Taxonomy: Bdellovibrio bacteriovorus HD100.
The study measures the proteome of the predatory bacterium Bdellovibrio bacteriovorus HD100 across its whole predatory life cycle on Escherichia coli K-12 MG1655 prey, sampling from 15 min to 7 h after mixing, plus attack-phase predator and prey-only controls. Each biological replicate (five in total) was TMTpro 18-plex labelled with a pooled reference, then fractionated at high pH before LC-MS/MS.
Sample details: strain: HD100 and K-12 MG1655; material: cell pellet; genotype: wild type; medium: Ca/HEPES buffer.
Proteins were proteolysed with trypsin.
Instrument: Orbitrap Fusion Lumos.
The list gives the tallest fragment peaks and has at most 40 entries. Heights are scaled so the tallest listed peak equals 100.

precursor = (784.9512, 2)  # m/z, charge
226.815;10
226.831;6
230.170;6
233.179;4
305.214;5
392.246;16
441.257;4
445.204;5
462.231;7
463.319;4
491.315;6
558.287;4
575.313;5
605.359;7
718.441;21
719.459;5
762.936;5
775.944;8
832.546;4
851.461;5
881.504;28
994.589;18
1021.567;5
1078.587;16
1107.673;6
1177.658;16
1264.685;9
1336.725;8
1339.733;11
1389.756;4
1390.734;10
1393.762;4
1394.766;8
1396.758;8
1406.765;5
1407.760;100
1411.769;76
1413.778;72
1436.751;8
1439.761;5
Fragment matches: intact tag (305.214), b1 (392.246), y4-NH3 (445.204), y4 (462.231), a2 (463.319), b2 (491.315), y5-NH3 (558.287), y5 (575.313), b4 (605.359), b5 (718.441), p-H2O++ (775.944), y7 (851.461), b6 (881.504), b7 (994.589), y9 (1021.567), y10 (1078.587), b8 (1107.673), y11 (1177.658)
Match: [+304.2071]-SVGGLYIIGTER, probability 99%
Modified residues: a TMTpro tag on the N-terminus
Monoisotopic mass: 1567.8894 Da
Matched intensity: 33%
Source protein: Protein translocase subunit SecA (secA, Q6MR29)
Protein's organism: Bdellovibrio bacteriovorus
Neutral mass: 1567.888 Da
Residues whose order the peaks leave open: G9-R12